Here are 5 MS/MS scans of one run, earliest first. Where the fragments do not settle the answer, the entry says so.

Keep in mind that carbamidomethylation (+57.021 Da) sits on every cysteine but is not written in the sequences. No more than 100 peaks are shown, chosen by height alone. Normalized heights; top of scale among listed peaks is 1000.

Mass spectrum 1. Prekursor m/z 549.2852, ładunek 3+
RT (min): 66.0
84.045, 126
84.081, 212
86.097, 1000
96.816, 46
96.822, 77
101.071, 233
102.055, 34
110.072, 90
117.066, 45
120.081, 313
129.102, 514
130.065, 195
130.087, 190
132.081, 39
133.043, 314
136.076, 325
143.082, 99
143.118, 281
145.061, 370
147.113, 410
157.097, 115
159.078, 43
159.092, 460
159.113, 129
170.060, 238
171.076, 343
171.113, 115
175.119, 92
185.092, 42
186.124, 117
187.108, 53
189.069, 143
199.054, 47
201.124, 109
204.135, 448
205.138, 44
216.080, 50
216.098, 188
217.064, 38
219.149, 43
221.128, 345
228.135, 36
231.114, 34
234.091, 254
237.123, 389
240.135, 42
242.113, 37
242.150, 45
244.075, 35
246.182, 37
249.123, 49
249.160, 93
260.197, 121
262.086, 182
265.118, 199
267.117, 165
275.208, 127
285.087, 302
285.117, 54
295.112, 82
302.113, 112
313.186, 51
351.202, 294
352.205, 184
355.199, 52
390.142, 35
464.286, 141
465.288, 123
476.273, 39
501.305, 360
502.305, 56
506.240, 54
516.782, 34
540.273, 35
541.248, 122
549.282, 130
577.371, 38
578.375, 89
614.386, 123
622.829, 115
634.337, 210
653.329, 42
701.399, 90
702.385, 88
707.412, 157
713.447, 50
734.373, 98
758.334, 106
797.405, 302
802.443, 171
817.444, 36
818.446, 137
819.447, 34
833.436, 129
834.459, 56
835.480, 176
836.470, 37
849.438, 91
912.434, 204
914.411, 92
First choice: SGASVGIDDMVIPEKK
Match probability: 85%
Explained intensity: 27%
Order not shown by the fragments: S1-G2, S4-V5, G6-V11, P13-E14
Assigned peaks: [(147.11, "y1 +K"), (275.21, "y2 +K"), (501.31, "y4 +PE"), (614.39, "y5 +I"), (622.83, "y11++"), (145.06, "b2 +SG"), (216.10, "b3 +A"), (129.10, "y1-H2O"), (130.09, "y1-NH3"), (242.15, "y4-H2O++"), (285.12, "b4-H2O"), (117.07, "a2"), (355.20, "PEK internal"), (84.05, "Imm-E-H2O"), (84.08, "Imm-K-NH3"), (86.10, "Imm-L/I"), (102.06, "Imm-E"), (502.31, "y4 isotope")]
Probable second peptide in the scan: CTQELLFGK/2 at m/z 548.28, with y2 204.14, b2 262.09, y3 351.20, b3 390.14, y4 464.29, y5 577.37

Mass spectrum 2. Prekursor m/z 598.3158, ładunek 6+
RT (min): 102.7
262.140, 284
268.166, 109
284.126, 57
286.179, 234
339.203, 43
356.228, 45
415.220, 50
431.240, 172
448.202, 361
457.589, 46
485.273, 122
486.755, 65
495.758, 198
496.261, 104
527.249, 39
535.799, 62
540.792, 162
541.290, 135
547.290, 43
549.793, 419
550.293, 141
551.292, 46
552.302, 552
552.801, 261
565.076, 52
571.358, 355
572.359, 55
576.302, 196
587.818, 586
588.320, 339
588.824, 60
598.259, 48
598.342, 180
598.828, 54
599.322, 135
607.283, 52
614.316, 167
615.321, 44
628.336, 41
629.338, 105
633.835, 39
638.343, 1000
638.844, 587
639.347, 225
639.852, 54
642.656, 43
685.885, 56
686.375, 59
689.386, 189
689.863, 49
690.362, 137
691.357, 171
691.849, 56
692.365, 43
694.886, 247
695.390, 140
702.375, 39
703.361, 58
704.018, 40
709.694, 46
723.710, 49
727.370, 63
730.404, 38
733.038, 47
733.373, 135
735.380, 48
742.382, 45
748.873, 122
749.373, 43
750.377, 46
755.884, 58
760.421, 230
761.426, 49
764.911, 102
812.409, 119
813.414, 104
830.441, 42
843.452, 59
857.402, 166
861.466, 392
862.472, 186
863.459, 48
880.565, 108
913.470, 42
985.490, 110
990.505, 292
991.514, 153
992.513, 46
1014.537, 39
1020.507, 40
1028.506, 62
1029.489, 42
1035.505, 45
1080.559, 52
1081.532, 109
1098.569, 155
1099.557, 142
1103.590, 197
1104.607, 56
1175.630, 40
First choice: no reliable match

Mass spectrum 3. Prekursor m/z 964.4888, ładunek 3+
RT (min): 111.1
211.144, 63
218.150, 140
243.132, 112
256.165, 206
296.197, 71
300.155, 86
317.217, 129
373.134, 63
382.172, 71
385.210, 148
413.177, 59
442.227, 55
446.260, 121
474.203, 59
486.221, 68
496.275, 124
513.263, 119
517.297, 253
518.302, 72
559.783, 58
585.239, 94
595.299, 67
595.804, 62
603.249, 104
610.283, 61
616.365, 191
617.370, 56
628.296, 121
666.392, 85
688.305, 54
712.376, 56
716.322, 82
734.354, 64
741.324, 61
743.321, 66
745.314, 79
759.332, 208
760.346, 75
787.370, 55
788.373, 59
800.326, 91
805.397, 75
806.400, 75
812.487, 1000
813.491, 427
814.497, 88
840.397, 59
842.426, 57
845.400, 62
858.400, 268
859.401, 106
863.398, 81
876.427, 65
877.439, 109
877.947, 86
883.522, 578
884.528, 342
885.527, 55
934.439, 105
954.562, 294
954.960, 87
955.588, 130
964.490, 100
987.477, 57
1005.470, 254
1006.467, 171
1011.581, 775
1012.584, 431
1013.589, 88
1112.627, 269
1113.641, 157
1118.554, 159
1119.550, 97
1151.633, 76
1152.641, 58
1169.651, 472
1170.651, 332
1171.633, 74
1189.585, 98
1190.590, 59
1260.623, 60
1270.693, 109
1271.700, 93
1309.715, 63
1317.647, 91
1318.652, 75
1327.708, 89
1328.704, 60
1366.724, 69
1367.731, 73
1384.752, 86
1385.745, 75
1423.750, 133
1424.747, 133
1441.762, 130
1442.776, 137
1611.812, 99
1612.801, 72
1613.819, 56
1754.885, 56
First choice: not identified
Some peaks fit a peptide that may have been co-isolated: AALEGADMVFIAAGMGGGTGTGAAPVVAEVAK/3 at m/z 963.82, with y2 218.15, b3 256.17, y3 317.22, b4 385.21, b5 442.23, y4 446.26, b6 513.26, y5 517.30, y6 616.37, b7 628.30, b8 759.33, y8 812.49, b9 858.40, y9 883.52, y10 954.56, b10 1005.47, y11 1011.58, y12 1112.63, b11 1118.55, y13 1169.65, b12 1189.59, b13 1260.62, y14 1270.69, b14 1317.65, y16 1384.75, y17 1441.76

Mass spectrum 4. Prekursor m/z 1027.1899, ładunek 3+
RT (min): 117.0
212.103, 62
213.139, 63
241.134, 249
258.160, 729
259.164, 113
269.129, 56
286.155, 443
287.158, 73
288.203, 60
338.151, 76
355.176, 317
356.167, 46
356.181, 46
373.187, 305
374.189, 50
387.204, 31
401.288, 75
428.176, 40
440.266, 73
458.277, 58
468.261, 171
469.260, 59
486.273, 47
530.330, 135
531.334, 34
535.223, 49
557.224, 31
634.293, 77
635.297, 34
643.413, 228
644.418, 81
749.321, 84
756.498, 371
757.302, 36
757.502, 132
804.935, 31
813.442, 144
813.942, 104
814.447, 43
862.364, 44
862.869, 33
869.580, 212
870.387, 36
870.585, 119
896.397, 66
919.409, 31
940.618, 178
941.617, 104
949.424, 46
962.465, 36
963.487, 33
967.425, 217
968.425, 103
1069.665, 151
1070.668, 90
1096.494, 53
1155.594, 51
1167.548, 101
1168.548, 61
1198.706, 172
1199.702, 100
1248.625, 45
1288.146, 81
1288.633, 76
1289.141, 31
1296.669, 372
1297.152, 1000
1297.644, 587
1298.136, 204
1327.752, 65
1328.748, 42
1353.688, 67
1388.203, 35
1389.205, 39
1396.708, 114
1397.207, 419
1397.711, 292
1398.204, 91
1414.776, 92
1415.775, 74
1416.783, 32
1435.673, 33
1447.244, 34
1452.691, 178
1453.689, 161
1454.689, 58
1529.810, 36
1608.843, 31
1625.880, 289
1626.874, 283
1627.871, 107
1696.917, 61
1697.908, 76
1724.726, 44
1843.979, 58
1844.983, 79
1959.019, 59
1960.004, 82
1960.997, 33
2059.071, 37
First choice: unassigned

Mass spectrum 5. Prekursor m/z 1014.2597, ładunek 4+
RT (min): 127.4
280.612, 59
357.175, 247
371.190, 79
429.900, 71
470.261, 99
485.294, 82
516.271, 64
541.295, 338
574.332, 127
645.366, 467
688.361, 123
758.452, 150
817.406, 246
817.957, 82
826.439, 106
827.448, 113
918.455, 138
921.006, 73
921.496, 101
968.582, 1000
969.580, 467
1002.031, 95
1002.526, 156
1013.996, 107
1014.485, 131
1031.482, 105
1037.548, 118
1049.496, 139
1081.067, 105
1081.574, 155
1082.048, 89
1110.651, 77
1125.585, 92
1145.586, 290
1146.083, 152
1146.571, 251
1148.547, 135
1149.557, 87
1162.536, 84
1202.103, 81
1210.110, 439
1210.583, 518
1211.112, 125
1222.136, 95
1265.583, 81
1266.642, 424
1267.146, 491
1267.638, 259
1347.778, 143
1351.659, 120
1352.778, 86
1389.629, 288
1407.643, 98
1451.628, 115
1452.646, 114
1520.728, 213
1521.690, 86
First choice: unidentified

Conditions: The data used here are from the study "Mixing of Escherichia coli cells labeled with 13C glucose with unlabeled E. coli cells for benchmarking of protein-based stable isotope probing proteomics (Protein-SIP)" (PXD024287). Sample: Escherichia coli. Recorded for this sample: strain: K-12; material: cell pellet; medium: M9 minimal medium with glucose. The digestion used trypsin. The instrument in this experiment was Q Exactive Plus; ions were fragmented by HCD.